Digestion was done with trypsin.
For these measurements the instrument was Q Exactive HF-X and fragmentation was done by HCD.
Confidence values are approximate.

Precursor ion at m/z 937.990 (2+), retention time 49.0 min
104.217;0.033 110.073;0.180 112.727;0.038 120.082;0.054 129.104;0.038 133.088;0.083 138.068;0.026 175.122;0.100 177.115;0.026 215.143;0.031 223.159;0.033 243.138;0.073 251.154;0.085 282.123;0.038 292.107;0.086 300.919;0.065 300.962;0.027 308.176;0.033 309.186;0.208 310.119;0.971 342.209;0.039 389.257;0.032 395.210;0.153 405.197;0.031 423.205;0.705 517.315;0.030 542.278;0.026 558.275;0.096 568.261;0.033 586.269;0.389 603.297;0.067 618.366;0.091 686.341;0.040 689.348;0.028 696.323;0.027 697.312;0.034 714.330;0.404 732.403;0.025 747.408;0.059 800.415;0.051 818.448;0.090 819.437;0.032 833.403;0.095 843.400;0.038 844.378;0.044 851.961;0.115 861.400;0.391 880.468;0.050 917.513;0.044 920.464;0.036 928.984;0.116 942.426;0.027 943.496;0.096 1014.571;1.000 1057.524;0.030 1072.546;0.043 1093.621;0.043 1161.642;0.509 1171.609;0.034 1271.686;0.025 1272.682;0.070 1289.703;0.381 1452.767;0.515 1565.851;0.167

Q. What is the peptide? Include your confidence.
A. DGHLYQFPVAETQTLR
Match confidence: 0.99

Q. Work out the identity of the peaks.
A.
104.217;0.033[none] 110.073;0.180[imm(H)] 112.727;0.038[none] 120.082;0.054[imm(F)] 129.104;0.038[none] 133.088;0.083[none] 138.068;0.026[none] 175.122;0.100[y1] 177.115;0.026[none] 215.143;0.031[int(TL)] 223.159;0.033[int(HL-CO)] 243.138;0.073[none] 251.154;0.085[int(HL)] 282.123;0.038[a3] 292.107;0.086[b3-H2O] 300.919;0.065[none] 300.962;0.027[none] 308.176;0.033[int(GHL)] 309.186;0.208[none] 310.119;0.971[b3] 342.209;0.039[none] 389.257;0.032[y3] 395.210;0.153[a4] 405.197;0.031[b4-H2O] 423.205;0.705[b4] 517.315;0.030[y4] 542.278;0.026[int(HLYQ)] 558.275;0.096[a5] 568.261;0.033[b5-H2O] 586.269;0.389[b5] 603.297;0.067[none] 618.366;0.091[y5] 686.341;0.040[none] 689.348;0.028[none] 696.323;0.027[b6-H2O] 697.312;0.034[none] 714.330;0.404[b6] 732.403;0.025[none] 747.408;0.059[y6] 800.415;0.051[none] 818.448;0.090[y7] 819.437;0.032[none] 833.403;0.095[a7] 843.400;0.038[none] 844.378;0.044[b7-NH3] 851.961;0.115[y14^2] 861.400;0.391[b7] 880.468;0.050[y15^2] 917.513;0.044[y8] 920.464;0.036[none] 928.984;0.116[precursor-H2O^2] 942.426;0.027[none] 943.496;0.096[none] 1014.571;1.000[y9] 1057.524;0.030[b9] 1072.546;0.043[none] 1093.621;0.043[none] 1161.642;0.509[y10] 1171.609;0.034[none] 1271.686;0.025[y11-H2O] 1272.682;0.070[y11-NH3] 1289.703;0.381[y11] 1452.767;0.515[y12] 1565.851;0.167[y13]